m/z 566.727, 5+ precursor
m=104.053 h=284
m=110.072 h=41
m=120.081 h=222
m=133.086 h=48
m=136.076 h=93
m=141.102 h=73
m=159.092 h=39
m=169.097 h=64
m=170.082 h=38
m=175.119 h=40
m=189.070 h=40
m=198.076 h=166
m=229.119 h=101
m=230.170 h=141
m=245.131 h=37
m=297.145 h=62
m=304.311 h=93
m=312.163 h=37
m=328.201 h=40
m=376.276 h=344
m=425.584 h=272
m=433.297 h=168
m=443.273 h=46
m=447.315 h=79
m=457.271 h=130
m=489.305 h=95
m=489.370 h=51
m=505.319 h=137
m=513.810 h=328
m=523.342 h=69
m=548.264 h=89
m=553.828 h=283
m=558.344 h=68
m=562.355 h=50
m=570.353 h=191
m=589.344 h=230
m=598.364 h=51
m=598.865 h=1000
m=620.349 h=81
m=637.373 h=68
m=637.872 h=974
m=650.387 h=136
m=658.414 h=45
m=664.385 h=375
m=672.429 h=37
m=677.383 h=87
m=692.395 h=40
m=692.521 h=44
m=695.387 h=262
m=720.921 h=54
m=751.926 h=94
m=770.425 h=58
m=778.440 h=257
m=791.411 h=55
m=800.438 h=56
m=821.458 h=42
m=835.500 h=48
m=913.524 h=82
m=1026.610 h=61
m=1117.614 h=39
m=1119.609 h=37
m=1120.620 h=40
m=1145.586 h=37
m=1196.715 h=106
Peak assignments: 598.865 is b9++ | 637.872 is y7++ | 664.385 is b10++ | 376.276 is y1 | 513.810 is b7++ | 104.053 is immonium M | 553.828 is y5++ | 425.584 is y7+++ | 695.387 is y8++ | 778.440 is b12++ | 589.344 is y6++ | 570.353 is b8++ | 230.170 is cleaved tag | 505.319 is y2 | 457.271 is b6++ | 1196.715 is b9 | 229.119 is int. DL | 489.305 is y4++ | 751.926 is y9++ | 913.524 is b6 | 620.349 is y3 | 141.102 is int. PA-CO | 558.344 is int. AEK(tmt) | 169.097 is int. PA | 1026.610 is b7 | 770.425 is int. PAEK(tmt)D | 800.438 is b5 | 720.921 is b11++ | 189.070 is int. GM | 245.131 is int. ML
First choice: (tmt)-DRDLAILLGMLDPAEK(tmt)DEK(tmt) (99%)
Modified residues: a TMT 6/10/11-plex tag on the N-terminus, a TMT 6/10/11-plex tag on K16 and a TMT 6/10/11-plex tag on K19 | Formula: C116[13C]12H216N27[15N]3O38S | Bonds covered: 14 of 18 | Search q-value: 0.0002 | Protein's organism: Rattus norvegicus | Neutral mass: 2828.599 Da | Order taken from the database: D1-A5

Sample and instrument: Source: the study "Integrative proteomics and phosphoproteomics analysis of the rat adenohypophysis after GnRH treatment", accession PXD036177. Sample: Rattus norvegicus. Protein cleavage by trypsin. Fragmentation by HCD; spectra measured on Q Exactive HF.